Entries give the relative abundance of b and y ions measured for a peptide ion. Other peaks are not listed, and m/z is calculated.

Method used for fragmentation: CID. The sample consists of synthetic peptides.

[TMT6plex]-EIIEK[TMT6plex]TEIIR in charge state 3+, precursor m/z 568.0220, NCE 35
175.119 10 y1
288.203 2 y2
359.213 13 b1
401.287 20 y3
472.297 10 b2
494.821 22 y6²⁺
530.330 8 y4
536.344 16 b5²⁺
559.343 5 y7²⁺
585.381 6 b3
586.868 11 b6²⁺
615.885 9 y8²⁺
631.377 5 y5
651.389 92 b7²⁺
672.427 31 y9²⁺
707.932 100 b8²⁺
714.424 11 b4
764.474 57 b9²⁺
1117.678 1 y7

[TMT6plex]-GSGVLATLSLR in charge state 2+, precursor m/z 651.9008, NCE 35
287.192 14 b1
288.203 9 y2
374.224 16 b2
375.235 11 y3
387.248 1 y7²⁺
431.245 34 b3
488.319 12 y4
508.809 3 y10²⁺
530.314 100 b4
589.367 21 y5
660.404 28 y6
714.435 99 b6
773.488 53 y7
815.482 75 b7
872.556 14 y8
928.567 39 b8
929.578 53 y9
1015.599 49 b9
1016.610 60 y10
1128.683 21 b10

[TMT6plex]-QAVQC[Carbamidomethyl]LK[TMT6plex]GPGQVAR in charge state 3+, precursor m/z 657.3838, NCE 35
246.156 4 y2
342.693 2 y7²⁺
345.224 4 y3
358.229 45 b1
429.266 25 b2
473.283 8 y4
521.322 15 y8²⁺
528.334 26 b3
530.305 8 y5
577.864 11 y9²⁺
627.357 34 y6
643.886 100 b7²⁺
672.397 36 b8²⁺
684.379 34 y7
720.924 4 b9²⁺
721.909 13 y11²⁺
749.434 15 b10²⁺
771.443 34 y12²⁺
806.961 68 y13²⁺
813.464 49 b11²⁺
816.424 15 b5
862.998 42 b12²⁺
898.516 45 b13²⁺
929.508 6 b6
1041.637 6 y8
1154.721 2 y9
1286.766 2 b7
1442.810 2 y11

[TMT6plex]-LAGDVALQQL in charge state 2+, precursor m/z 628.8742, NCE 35
260.160 26 y2
343.254 5 b1
388.219 23 y3
414.291 6 b2
471.313 3 b3
501.303 20 y4
572.340 31 y5
586.340 9 b4
671.409 3 y6
685.408 32 b5
756.445 65 b6
843.457 3 y8
869.529 100 b7
914.494 3 y9
997.588 83 b8

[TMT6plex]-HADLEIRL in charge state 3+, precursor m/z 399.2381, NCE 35
184.118 5 b1²⁺
201.147 3 y3²⁺
219.637 7 b2²⁺
277.150 100 b3²⁺
288.203 28 y2
322.211 9 y5²⁺
333.692 29 b4²⁺
367.229 32 b1
379.724 2 y6²⁺
401.287 6 y3
415.243 1 y7²⁺
438.266 7 b2
454.756 2 b6²⁺
530.330 50 y4
532.806 3 b7²⁺
553.293 36 b3
643.414 26 y5
666.377 6 b4
758.441 8 y6